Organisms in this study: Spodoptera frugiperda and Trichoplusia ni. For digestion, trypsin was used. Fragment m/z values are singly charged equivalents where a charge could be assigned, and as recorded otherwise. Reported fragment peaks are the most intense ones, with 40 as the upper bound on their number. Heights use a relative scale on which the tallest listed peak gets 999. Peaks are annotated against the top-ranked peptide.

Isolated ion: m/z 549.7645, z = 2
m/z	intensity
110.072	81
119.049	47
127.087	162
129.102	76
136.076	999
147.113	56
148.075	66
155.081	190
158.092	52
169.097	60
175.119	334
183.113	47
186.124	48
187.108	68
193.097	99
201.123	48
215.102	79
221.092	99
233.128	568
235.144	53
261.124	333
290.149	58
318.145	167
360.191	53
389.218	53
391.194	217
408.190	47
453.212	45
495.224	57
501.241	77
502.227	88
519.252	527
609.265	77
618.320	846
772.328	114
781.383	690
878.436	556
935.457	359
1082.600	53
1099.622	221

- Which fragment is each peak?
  {"127.09": "internal GP-CO", "136.08": "Y immonium", "155.08": "internal GP", "158.09": "y1-NH3", "175.12": "y1", "193.10": "a2", "221.09": "b2", "233.13": "internal PY-CO", "261.12": "internal PY", "290.15": "a3", "318.15": "b3", "360.19": "internal PYV", "391.19": "y3", "501.24": "y4-H2O", "502.23": "y4-NH3", "519.25": "y4", "618.32": "y5", "781.38": "y6", "878.44": "y7", "935.46": "y8"}

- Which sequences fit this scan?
  - YGPYVQSER (confidence 99%)

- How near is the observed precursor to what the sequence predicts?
  The mass error is +0.2 ppm, as the calculated m/z is 549.7644.